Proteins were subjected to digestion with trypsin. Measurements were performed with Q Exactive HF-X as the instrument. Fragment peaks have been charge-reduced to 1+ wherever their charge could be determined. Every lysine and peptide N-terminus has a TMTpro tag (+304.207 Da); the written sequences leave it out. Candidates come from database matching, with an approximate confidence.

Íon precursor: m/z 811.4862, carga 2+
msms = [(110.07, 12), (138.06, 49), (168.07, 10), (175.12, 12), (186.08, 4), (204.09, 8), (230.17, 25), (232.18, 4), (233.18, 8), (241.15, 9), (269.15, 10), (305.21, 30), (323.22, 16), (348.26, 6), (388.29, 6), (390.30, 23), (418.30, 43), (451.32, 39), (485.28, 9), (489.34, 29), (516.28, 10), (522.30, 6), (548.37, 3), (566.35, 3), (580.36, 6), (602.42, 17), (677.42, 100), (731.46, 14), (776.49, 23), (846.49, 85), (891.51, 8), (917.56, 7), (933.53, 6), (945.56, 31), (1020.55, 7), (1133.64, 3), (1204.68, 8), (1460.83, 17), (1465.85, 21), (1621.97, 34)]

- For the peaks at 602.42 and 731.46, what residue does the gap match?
  Gap of 129.04 observed, consistent with residue mass 129.04 for glutamate (E).

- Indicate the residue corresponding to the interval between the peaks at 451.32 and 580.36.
  Gap of 129.04 observed, consistent with residue mass 129.04 for glutamate (E).

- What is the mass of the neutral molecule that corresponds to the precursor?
  (m/z − 1.00728) × 2 = 1620.958 Da.

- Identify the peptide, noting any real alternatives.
  IALEDVPEK - 99%

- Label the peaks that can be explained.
  y3 (677.42); b5 (846.49); b1 (418.30); y1 (451.32); precursor (1621.97); b6 (945.56); cleaved tag (305.21); b2 (489.34); y4 (776.49); a1 (390.30); b3 (602.42); b4 (731.46); y8 (1204.68); y5 (891.51); a6 (917.56); y6 (1020.55); y2 (580.36); y7 (1133.64)

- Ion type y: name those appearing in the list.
  y1, y2, y3, y4, y5, y6, y7 and y8.

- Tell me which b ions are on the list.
  b1, b2, b3, b4, b5 and b6.